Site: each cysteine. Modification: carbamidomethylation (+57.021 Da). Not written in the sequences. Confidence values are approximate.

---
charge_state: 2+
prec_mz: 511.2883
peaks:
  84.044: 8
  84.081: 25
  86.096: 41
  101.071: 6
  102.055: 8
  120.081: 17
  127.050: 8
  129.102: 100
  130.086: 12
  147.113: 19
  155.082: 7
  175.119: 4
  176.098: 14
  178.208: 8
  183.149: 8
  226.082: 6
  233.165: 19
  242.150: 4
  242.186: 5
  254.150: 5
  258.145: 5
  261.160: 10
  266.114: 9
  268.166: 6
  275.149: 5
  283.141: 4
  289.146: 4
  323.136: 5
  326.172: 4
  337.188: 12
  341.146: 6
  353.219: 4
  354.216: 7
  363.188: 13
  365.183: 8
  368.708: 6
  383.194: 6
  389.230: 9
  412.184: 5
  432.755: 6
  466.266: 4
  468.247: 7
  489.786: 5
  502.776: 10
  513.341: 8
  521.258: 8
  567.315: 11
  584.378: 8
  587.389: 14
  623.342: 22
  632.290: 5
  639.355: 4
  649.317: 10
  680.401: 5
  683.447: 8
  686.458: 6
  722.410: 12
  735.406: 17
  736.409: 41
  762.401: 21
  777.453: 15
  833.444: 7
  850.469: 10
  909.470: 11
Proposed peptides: no reliable match

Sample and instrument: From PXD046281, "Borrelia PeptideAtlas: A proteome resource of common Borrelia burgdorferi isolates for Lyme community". The sample was obtained from Borreliella burgdorferi. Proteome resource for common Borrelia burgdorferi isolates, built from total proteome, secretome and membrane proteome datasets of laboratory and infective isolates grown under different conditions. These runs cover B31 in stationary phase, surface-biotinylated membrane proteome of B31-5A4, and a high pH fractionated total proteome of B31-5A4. Sample conditions: run type: fraction series; strain: B31-5A4; extract: total proteome, high pH reversed-phase fractionation; fraction: fraction 14.